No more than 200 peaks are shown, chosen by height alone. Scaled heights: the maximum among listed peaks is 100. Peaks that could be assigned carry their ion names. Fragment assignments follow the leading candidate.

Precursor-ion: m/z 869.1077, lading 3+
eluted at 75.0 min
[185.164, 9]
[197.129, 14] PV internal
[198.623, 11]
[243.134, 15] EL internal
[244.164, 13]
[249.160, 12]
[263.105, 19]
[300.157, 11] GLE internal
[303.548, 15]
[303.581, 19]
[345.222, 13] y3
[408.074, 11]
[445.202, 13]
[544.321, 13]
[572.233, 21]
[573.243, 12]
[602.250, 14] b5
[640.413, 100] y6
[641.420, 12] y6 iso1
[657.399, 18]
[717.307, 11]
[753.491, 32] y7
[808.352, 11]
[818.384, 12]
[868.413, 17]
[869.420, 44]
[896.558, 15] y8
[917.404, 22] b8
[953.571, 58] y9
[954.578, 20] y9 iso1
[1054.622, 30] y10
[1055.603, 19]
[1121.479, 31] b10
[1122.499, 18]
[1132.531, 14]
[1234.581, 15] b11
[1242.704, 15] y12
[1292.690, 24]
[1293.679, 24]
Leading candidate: TFSHELSDFGLESTTGE(me)IPVVAVR (confidence 0.40) or something unlisted (confidence 0.60)
Measured neutral mass: 2604.301 Da

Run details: Organism(s): Bos taurus. Recorded for this sample: strain: German Holstein; material: kidney cortex and medulla; medium: total mixed ration, 15% crude protein. The enzyme used for digestion was trypsin. Recorded on Q Exactive HF.